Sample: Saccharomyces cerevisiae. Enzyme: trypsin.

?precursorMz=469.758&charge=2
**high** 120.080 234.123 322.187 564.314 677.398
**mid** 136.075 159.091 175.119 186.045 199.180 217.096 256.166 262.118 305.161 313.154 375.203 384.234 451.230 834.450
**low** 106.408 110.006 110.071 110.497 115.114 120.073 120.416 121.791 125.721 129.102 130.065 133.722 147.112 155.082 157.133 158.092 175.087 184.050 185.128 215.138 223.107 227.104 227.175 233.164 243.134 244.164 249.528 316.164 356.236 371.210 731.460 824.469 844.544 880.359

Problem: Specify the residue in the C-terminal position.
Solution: It is arginine (R).

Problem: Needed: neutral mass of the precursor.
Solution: 937.501 Da = 2 × (m/z − 1.00728).

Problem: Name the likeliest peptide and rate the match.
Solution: NFILEFR (confidence 99%)

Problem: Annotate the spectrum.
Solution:
y1	175.119
y2	322.187
y3	451.230
y4	564.314
y5	677.398
y6	824.469
b2	262.118
b3	375.203
y1-NH3	158.092
y2-NH3	305.161
a2	234.123
int IL-CO	199.180
int LE-CO	215.138
int IL	227.175
int LE	243.134
Imm-F	120.080